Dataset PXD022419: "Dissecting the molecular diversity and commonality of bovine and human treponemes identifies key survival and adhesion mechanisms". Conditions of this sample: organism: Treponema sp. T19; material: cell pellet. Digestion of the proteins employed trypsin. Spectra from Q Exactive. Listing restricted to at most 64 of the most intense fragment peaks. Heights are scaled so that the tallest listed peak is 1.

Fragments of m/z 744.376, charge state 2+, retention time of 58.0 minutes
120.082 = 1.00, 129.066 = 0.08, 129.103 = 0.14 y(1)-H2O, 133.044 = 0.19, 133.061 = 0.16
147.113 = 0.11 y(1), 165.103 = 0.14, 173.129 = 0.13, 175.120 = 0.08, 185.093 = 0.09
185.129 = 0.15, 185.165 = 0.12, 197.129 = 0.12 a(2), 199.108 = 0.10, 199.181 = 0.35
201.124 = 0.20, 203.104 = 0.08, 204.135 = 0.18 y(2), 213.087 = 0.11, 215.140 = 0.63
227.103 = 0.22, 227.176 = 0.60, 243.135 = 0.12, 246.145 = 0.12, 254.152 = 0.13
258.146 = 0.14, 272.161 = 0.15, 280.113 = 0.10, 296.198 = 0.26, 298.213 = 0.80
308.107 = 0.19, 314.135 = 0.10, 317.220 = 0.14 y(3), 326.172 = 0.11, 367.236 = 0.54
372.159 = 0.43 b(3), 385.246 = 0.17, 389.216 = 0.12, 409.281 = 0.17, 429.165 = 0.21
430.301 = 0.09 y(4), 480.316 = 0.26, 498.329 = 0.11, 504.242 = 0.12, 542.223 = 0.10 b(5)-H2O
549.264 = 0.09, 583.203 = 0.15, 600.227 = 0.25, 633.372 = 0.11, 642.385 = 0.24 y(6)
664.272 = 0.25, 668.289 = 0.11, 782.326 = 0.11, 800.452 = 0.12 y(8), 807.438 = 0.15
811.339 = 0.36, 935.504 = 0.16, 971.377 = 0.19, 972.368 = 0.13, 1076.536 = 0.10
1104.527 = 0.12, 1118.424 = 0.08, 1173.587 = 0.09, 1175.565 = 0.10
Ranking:
1. [-17.0265]-QLM[+15.9949]TSQGTPDILGK: probable
PTMs: cyclisation to pyroglutamate on the N-terminus and oxidation on M3; Chemical formula: C63H106N16O23S; Residues the ladder does not order: Q1-M3, T4-Q6, G7-T8, P9-D10